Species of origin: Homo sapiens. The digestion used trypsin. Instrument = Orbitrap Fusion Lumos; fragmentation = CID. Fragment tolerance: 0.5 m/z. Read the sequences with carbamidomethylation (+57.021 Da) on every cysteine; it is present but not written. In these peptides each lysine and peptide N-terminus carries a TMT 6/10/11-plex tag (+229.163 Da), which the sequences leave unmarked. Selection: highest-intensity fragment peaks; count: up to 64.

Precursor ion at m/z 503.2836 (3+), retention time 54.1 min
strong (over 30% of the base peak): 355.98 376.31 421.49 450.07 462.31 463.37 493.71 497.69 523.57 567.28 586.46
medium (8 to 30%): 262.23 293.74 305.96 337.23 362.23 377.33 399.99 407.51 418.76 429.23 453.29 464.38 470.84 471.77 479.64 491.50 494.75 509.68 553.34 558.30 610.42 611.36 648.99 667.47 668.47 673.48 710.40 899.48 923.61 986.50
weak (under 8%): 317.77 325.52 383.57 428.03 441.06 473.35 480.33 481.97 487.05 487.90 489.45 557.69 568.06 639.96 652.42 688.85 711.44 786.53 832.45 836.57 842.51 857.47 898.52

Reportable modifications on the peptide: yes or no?
No, nothing to report.

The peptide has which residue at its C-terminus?
It is lysine (K).

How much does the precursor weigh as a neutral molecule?
(m/z − 1.00728) × 3 = 1506.829 Da.

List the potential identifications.
HITEMGFSK (confidence 0.99)

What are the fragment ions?
305.96,y3++
355.98,b4++
376.31,y1
377.33,y1 isotope
399.99,y5++
421.49,b5++
450.07,b6++
462.31,b2-H2O
463.37,y2
480.33,b2
497.69,precursor-H2O+++
523.57,b7++
553.34,a3
567.28,b8++
610.42,y3
667.47,y4
710.40,b4
898.52,b6

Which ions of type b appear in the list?
b2, b4, b5, b6, b7 and b8.

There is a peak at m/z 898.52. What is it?
Assignment for m/z 898.52: b6, i.e. the first 6 residues (HITEMG), charge 1+.